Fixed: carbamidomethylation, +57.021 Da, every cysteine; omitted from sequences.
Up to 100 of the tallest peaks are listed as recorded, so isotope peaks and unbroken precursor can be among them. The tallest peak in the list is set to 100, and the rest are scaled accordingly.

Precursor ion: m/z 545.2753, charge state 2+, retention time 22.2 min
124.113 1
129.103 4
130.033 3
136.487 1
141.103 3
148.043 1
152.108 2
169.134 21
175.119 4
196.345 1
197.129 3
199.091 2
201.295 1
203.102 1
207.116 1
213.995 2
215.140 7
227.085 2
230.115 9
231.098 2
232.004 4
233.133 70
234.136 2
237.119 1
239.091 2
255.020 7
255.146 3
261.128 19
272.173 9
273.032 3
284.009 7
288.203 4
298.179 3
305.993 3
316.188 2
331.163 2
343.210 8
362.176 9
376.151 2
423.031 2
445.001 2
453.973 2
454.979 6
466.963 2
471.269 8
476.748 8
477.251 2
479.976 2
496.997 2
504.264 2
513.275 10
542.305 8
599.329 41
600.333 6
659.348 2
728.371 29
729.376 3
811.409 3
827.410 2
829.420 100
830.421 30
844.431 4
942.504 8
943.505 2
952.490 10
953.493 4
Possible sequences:
#1 M(ox)ITEGAQAPR: 99%
Chemical formula: C44H76N14O16S; Calculated monoisotopic mass: 1088.5284 Da; Share of listed intensity explained: 73%; Protein: Properdin (CFP, P27918); Precursor neutral mass: 1088.536 Da
Marked peaks: 829.420 [y8] | 233.133 [a2] | 599.329 [y6] | 830.421 [y8 isotope] | 728.371 [y7] | 261.128 [b2] | 513.275 [p-CH4SO²⁺] | 362.176 [b3] | 272.173 [y2] | 542.305 [y5] | 942.504 [y9] | 343.210 [y3] | 471.269 [y4] | 215.140 [internal IT] | 600.333 [y6 isotope] | 175.119 [y1] | 729.376 [y7 isotope] | 298.179 [b3-CH4SO] | 255.146 [y2-NH3] | 811.409 [y8-H2O] | 197.129 [b2-CH4SO] | 234.136 [a2 isotope] | 231.098 [internal TE] | 943.505 [y9 isotope] | 203.102 [internal TE-CO]

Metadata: The analysed material came from Homo sapiens. Digest: trypsin. Fragmented by HCD.